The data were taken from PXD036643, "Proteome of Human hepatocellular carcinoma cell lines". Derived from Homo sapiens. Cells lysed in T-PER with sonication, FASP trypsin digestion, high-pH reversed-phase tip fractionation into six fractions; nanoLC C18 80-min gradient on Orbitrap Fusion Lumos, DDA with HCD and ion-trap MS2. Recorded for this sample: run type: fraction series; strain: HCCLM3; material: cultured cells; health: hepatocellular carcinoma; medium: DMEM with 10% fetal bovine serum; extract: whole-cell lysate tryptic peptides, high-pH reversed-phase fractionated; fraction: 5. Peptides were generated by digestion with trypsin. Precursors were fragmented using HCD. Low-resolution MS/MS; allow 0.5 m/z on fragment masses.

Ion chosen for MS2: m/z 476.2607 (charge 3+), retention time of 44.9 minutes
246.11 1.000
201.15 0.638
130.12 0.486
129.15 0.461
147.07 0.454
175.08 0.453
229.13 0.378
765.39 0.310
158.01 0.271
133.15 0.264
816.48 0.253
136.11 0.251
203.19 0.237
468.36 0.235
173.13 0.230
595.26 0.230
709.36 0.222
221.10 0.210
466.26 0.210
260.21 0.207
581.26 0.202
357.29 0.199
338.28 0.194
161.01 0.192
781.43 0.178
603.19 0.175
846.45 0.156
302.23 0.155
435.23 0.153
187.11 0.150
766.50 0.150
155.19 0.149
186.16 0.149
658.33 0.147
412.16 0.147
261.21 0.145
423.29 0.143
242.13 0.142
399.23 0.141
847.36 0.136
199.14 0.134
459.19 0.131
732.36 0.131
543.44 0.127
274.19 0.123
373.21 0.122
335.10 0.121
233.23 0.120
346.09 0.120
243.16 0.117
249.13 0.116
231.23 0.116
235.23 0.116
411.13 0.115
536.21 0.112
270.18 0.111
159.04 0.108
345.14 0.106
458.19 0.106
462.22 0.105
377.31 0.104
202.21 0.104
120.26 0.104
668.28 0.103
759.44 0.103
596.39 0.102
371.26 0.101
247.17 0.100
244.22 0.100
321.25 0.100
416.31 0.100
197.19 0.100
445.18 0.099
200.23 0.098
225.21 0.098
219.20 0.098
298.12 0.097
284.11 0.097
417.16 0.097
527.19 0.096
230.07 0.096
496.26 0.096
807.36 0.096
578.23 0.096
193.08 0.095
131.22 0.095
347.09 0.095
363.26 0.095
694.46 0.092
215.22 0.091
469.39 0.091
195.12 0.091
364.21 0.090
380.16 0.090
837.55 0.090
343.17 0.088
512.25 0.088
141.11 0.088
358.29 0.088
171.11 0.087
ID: C[Carbamidomethyl]ITVHGTN[Deamidated]GLLIK
Match confidence: 98%
Mods: carbamidomethylation on C1 and deamidation on N8 | Calculated mass: 1425.7650 Da | Error: -3.3 ppm | Matched intensity: 19% | Cleavages seen: 8 of 12 | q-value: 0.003 | Species: Homo sapiens | Precursor neutral mass: 1425.760 Da | Residues whose order the peaks leave open: C1-I2, T3-H5, G9-L10
Interpreted peaks:
* 147.07 = y1+
* 260.21 = y2+
* 373.21 = y3+
* 543.44 = y5+
* 658.33 = y6+
* 759.44 = y7+
* 816.48 = y8+
* 274.19 = b2+
* 668.28 = b6+
* 129.15 = y1-H2O+
* 246.11 = a2+